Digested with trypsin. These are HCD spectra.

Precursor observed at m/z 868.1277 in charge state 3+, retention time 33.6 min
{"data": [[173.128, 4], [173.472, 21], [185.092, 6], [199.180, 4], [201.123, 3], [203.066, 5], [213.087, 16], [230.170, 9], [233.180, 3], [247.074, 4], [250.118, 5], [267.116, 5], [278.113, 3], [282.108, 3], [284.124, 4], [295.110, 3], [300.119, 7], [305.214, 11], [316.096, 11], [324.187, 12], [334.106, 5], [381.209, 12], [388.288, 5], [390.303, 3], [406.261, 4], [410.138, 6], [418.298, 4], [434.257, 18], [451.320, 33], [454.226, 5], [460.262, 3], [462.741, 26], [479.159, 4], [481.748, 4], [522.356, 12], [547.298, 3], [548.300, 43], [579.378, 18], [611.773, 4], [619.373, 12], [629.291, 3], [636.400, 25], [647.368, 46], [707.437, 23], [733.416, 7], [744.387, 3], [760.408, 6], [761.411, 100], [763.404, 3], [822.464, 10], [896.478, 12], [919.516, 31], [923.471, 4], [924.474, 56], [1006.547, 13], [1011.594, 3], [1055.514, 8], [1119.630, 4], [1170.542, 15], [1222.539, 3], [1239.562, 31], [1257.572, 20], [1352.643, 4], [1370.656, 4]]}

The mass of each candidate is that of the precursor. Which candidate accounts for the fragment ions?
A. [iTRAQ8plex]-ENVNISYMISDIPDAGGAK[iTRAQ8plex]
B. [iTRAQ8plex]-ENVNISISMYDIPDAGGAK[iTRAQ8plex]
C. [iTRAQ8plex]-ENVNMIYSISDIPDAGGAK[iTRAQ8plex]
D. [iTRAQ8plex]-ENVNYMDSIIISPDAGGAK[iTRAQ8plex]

The answer is D. Ion types: b and y; matched: 12 for A, 12 for B, 12 for C and 19 for D.

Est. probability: 99%
Fragment matches: 761.41 b4; 924.47 b5; 647.37 b3; 548.30 b2; 451.32 y1; 1239.56 b8-H2O; 919.52 y7; 636.40 y4; 707.44 y5; 1257.57 b8; 434.26 b1; 579.38 y3; 213.09 internal PD; 1170.54 b7; 1006.55 y8; 522.36 y2; 896.48 a5; 619.37 a3; 305.21 cleaved tag; 316.10 internal MDS-H2O; 822.46 y6; 1055.51 b6; 300.12 internal SPD; 733.42 a4; 185.09 internal SP; 410.14 internal YMD; 203.07 internal DS; 250.12 internal NY-CO; 267.12 internal YM-CO; 334.11 internal MDS; 1119.63 y9; 1370.66 b9; 284.12 internal PDA; 173.13 internal SI-CO; 1352.64 b9-H2O; 247.07 internal MD; 406.26 a1; 201.12 internal SI; 460.26 y7(2+); 278.11 internal NY; 282.11 internal SPD-H2O; 295.11 internal YM; 744.39 b4-NH3